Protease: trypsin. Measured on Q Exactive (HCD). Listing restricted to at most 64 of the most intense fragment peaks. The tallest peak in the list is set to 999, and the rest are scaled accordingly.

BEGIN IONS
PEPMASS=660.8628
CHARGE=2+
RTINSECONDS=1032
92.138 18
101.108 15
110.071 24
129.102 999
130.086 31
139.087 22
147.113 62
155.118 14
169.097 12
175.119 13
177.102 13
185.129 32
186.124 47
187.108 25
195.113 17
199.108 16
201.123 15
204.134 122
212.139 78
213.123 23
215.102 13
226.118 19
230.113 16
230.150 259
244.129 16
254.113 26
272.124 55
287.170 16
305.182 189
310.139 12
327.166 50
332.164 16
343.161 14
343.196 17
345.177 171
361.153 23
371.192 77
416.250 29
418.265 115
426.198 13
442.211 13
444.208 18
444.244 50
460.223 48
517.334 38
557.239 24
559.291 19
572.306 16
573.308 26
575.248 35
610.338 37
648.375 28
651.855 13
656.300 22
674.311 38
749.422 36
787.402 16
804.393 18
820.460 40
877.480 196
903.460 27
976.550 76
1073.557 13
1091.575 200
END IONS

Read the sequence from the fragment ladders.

The precursor m/z of 660.8628 at charge 2+ translates to a neutral mass of 1319.711 Da.

y ladder, read from the C-terminal end, beginning with water plus a proton (19.018):
y1 147.113: +128.095 = K
y2 204.134: +57.021 = G
y3 305.182: +101.048 = T
y4 418.265: +113.083 = L/I
y5 517.334: +99.069 = V
y6 648.375: +131.041 = M
y7 749.422: +101.047 = T
y8 820.460: +71.038 = A
y9 877.480: +57.020 = G
y10 976.550: +99.070 = V
y11 1091.575: +115.025 = D
Taking the last y ion from MH+ leaves 229.14 = possibly K + T

In the b series, reading runs from the N-terminus and begins at a proton (1.007):
b2 230.150: +229.143 = possibly K + T
b3 345.177: +115.027 = D
b4 444.244: +99.067 = V
b? 572.306: +128.062 = possibly Q, or A + G
b? 804.393: +232.087 = possibly M + T
b? 903.460: +99.067 = V

These singly charged ions give only part of the sequence: [gap 229.143]DVGATMVLTGK. L is written for L/I.

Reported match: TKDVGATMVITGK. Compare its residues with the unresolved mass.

TK weighs 229.143, for the gap of 229.143.
Its calculated mass is 1319.712 Da, and the precursor gives 1319.711.

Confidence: high
Peak labels: 129.10: y1-18, 230.15: b2, 1091.58: y11, 877.48: y9, 305.18: y3, 345.18: b3, 204.13: y2, 418.27: y4, 212.14: b2-18, 976.55: y10, 147.11: y1, 272.12: DVG internal, 327.17: b3-18, 444.24: b4, 186.12: y2-18, 820.46: y8, 517.33: y5, 610.34: y12^2, 749.42: y7, 130.09: y1-17, 416.25: a4, 648.38: y6, 903.46: b9, 187.11: y2-17, 213.12: b2-17, 361.15: GATM internal, 804.39: b8, 343.20: KDV internal, 332.16: TMV internal, 572.31: b6, 230.11: GAT internal, 244.13: KD internal, 287.17: y3-18, 101.11: K immonium, 343.16: DVGA internal, 1073.56: y11-18, 651.86: precursor-18^2, 215.10: DV internal